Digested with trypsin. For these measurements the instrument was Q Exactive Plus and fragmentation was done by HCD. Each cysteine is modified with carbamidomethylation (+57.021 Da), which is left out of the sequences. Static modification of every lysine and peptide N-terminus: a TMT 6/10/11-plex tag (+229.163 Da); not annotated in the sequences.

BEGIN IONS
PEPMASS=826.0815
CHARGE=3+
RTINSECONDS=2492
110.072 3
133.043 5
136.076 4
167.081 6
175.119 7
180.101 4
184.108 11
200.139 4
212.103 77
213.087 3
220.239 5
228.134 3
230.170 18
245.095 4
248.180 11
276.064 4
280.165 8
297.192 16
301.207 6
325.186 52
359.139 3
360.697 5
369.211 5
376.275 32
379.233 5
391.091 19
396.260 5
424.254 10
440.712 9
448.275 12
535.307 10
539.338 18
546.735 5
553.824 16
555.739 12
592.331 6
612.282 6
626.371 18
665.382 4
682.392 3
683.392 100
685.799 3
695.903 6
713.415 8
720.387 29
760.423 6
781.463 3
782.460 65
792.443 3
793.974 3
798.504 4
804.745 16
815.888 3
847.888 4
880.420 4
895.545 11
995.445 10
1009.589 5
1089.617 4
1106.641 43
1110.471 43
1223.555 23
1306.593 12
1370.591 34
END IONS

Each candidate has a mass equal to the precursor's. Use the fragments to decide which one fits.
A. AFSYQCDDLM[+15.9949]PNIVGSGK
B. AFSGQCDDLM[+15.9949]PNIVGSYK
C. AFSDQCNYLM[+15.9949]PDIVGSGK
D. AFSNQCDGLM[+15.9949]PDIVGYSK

B
Counting the matched b and y ions gives 4 for A, 19 for B, 4 for C and 8 for D.

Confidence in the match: 99%
Interpreted peaks: 133.043 imm C(cam) | 136.076 imm Y | 184.108 int(PN-CO) | 200.139 int(NI-CO) | 212.103 int(PN) | 228.134 int(NI) | 230.170 intact tag | 245.095 int(M[+15.9949]P) | 276.064 int(CD) | 301.207 b1 | 325.186 int(PNI) | 359.139 int(M[+15.9949]PN) | 376.275 y1 | 391.091 int(CDD) | 424.254 int(PNIV) | 448.275 b2 | 535.307 b3 | 539.338 y2 | 553.824 y8 2+ | 592.331 b4 | 626.371 y3 | 665.382 y4-H2O | 683.392 y4 | 720.387 b5 | 782.460 y5 | 804.745 precursor-CH4SO 3+ | 880.420 b6 | 895.545 y6 | 995.445 b7 | 1009.589 y7 | 1089.617 y8-NH3 | 1106.641 y8 | 1110.471 b8 | 1223.555 b9 | 1306.593 b10-CH4SO | 1370.591 b10